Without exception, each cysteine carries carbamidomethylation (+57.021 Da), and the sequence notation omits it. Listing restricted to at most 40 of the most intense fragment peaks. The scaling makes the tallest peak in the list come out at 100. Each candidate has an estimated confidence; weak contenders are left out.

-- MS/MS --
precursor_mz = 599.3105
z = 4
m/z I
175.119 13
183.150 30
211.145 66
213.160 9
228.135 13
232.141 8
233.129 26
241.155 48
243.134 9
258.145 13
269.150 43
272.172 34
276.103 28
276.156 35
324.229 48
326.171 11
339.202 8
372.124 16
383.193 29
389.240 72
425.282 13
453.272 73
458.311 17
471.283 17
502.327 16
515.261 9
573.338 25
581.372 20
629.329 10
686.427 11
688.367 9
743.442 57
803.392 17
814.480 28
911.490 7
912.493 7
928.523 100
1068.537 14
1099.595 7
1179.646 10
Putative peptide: GPHGRPLEVFTWTIDDAANAVK (confidence 60%); alternatively anything else (confidence 40%)
Peak identities: y6 = 573.338; y8 = 803.392; y7 = 688.367

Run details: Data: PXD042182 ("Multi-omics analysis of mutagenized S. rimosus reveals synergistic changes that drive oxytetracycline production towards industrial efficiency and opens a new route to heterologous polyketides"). The sample comes from Streptomyces rimosus subsp. rimosus. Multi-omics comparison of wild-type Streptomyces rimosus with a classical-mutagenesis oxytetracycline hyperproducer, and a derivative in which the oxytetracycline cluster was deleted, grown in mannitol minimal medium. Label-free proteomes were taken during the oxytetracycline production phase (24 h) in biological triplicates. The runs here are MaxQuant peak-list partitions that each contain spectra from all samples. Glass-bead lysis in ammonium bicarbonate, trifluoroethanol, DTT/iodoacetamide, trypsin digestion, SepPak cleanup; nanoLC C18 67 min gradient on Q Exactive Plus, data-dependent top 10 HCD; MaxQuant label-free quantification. Sample details: material: cells. The proteins were cleaved with trypsin. Note that fragments of known charge are reported as if singly charged.